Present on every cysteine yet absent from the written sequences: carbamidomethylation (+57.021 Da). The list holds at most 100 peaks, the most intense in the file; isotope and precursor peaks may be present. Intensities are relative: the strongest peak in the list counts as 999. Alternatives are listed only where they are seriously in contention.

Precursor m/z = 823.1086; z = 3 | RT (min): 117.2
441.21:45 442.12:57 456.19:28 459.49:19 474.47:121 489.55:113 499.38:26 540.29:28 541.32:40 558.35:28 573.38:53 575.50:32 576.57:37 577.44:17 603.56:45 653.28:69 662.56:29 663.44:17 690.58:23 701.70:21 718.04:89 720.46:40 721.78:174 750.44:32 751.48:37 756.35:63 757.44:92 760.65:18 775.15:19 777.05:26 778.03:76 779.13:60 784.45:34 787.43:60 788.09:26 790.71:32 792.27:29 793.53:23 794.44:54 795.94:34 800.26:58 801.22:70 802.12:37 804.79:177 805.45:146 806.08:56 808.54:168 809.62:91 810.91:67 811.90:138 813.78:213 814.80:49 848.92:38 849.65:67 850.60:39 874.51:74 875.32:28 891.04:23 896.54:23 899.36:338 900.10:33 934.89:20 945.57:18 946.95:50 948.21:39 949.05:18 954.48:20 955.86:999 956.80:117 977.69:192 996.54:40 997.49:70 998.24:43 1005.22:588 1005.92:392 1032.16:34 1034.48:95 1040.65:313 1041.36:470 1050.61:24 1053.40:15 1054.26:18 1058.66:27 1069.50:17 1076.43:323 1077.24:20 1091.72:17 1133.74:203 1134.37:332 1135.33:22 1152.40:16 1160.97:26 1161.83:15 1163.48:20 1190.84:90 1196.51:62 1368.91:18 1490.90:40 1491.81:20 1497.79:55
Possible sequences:
  SNDAAVLEILHVLDKEFVPTEK [0.99]
Mods: none
Monoisotopic mass: 2466.3006 Da
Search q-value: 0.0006
From protein: Transcription elongation factor S-II (DST1, P07273)
Residues: 18-39
Species: Saccharomyces cerevisiae
Neutral mass: 2466.304 Da
Order not fixed by the main ion series: H11-D14, K15-E16, P19-K22
Peaks accounted for:
y16++ 955.86
y17++ 1005.22
y15++ 899.36
y19++ 1076.43
y18++ 1040.65
y20++ 1133.74
y8 977.69
y12++ 721.78
y4 474.47
y8++ 489.55
y21++ 1190.84
y19+++ 718.04
y13++ 778.03
b16++ 874.51
b18++ 997.49
b8 800.26
b5-NH3 442.12
b5-H2O 441.21
y6 720.46
b14 1490.90
b17++ 948.21
b6 558.35
b14 isotope 1491.81

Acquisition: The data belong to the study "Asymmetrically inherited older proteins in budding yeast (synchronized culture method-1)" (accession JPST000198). Species sampled: Saccharomyces cerevisiae. Proteins were digested with trypsin. MS used: LTQ Orbitrap. Fragments were measured at unit resolution, so match them within 0.5 m/z.